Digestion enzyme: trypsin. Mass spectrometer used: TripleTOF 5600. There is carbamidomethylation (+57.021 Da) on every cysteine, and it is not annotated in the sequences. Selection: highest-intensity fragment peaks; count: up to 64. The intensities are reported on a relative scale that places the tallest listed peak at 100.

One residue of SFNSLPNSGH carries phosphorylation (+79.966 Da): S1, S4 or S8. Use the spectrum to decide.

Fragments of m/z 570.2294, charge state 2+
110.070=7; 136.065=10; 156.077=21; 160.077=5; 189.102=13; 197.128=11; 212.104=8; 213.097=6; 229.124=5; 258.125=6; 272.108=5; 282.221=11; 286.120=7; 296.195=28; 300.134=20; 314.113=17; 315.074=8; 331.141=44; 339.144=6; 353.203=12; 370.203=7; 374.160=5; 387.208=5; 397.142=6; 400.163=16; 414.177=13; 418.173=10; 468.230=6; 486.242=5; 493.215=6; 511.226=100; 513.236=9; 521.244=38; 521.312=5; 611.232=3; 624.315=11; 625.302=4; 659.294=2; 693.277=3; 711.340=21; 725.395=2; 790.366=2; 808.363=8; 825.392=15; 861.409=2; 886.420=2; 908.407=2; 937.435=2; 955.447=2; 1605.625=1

The evidence from b(2) at 315.074, y(7) at 711.340 and y(8) at 825.392 fits S1 and not S4. S1 fits y(3) at 300.134, y(5) at 511.226 and y(7) at 711.340; the alternative, S8, fails to. The modification lies on S1, hence S[Phospho]FNSLPNSGH.

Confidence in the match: 99%
Ions assigned:
m/z 110.070: H immonium
m/z 156.077: y(1)
m/z 212.104: internal PN
m/z 213.097: y(2)
m/z 300.134: y(3)
m/z 315.074: b(2)
m/z 331.141: b(3)-H3PO4
m/z 397.142: y(4)-NH3
m/z 414.177: y(4)
m/z 418.173: b(4)-H3PO4
m/z 493.215: y(5)-H2O
m/z 511.226: y(5)
m/z 521.244: precursor-H3PO4 2+
m/z 611.232: b(5)-H2O
m/z 624.315: y(6)
m/z 711.340: y(7)
m/z 808.363: y(8)-NH3
m/z 825.392: y(8)
m/z 886.420: b(9)-H3PO4